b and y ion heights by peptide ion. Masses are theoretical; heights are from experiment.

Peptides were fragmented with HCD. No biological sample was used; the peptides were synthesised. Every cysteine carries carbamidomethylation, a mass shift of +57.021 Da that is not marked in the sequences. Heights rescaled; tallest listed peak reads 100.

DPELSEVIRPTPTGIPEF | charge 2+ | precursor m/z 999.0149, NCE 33
166.086 3 y1
213.087 11 b2
295.129 9 y2
342.130 44 b3
392.182 100 y3
455.214 10 b4
505.266 1 y4
542.246 5 b5
671.288 5 b6
746.886 2 b14 2+
760.388 2 y7
770.357 7 b7
883.441 2 b8
1039.542 8 b9
1114.589 10 y10
1227.673 6 y11
1237.642 3 b11
1326.742 3 y12
1492.764 2 b14
1542.816 1 y14

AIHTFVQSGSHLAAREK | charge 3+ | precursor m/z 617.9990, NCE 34
147.113 62 y1
185.128 14 b2
322.187 59 b3
412.741 35 y7 2+
423.235 19 b4
432.257 8 y3
456.257 5 y8 2+
503.294 15 y4
528.283 25 y10 2+
570.303 11 b5
574.331 100 y5
583.291 27 b11 2+
592.313 27 y11 2+
641.847 32 y12 2+
669.372 12 b6
687.415 69 y6
715.381 57 y13 2+
765.905 80 y14 2+
824.474 20 y7
834.434 44 y15 2+
911.506 11 y8
968.527 19 y9
1055.559 45 y10
1183.618 22 y11
1282.686 12 y12

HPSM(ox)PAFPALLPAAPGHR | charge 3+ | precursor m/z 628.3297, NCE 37
175.119 16 y1
233.630 2 y4 2+
235.119 8 b2
283.623 3 b5 2+
319.142 11 b6 2+
353.193 13 y7 2+
392.676 6 b7 2+
409.735 2 y8 2+
441.202 6 b8 2+
466.252 25 y4
469.186 8 b4
537.289 13 y5
608.326 16 y6
637.276 8 b6
705.379 100 y7
784.345 21 b7
818.463 9 y8
931.547 4 y9
952.435 16 b9
1065.519 5 b10
1099.637 4 y11

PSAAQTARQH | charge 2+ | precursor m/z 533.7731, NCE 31
156.077 86 y1
185.092 73 b2
256.129 75 b3
327.166 38 b4
440.236 22 y3
441.731 60 y8 2+
455.225 23 b5
485.247 63 y9 2+
511.274 65 y4
612.321 96 y5
740.380 98 y6
811.417 100 y7
882.454 76 y8
911.469 37 b9
969.486 98 y9

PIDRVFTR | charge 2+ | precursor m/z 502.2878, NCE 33
175.119 100 y1
211.144 14 b2
276.167 8 y2
326.171 9 b3
339.706 90 y5 2+
397.219 16 y6 2+
423.235 16 y3
453.761 11 y7 2+
482.272 20 b4
522.303 28 y4
728.409 18 b6
829.457 23 b7

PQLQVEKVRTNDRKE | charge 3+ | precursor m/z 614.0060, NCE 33
148.060 6 y1
226.119 59 b2
276.155 4 y2
339.203 10 b3
432.257 13 y3
467.261 5 b4
509.275 1 y8 2+
573.323 12 y9 2+
637.844 12 y10 2+
687.378 24 y11 2+
751.408 38 y12 2+
762.374 3 y6
807.950 100 y13 2+
871.979 37 y14 2+

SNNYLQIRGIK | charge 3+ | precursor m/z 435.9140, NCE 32
147.113 89 y1
159.113 4 y3 2+
202.082 50 b2
260.197 11 y2
293.705 9 y5 2+
316.125 5 b3
317.218 9 y3
357.735 32 y6 2+
414.277 45 y7 2+
473.319 15 y4
495.808 28 y8 2+
552.830 15 y9 2+
586.404 40 y5
714.462 100 y6
827.546 57 y7
990.609 6 y8

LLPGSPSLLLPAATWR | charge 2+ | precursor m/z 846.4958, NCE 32
175.119 5 y1
227.175 5 b2
361.198 2 y2
462.246 3 y3
468.282 2 b5
533.283 2 y4
604.320 3 y5
612.859 12 y11 2+
652.366 12 b7
656.375 3 y12 2+
701.373 100 y6
733.412 68 y14 2+
765.451 12 b8
789.954 5 y15 2+
814.457 44 y7
878.535 1 b9
927.541 38 y8
1040.625 12 y9
1127.657 13 y10
1224.710 56 y11
1311.742 5 y12
1368.763 10 y13
1465.816 17 y14

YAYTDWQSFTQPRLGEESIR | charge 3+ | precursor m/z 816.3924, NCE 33
175.119 21 y1
235.108 44 b2
288.203 2 y2
375.235 9 y3
398.171 8 b3
504.278 6 y4
528.793 12 y9 2+
643.347 10 y11 2+
690.342 3 y6
716.881 17 y12 2+
760.397 70 y13 2+
803.426 6 y7
824.426 59 y14 2+
917.466 100 y15 2+
974.979 60 y16 2+
1025.503 67 y17 2+
1107.035 35 y18 2+
1142.553 14 y19 2+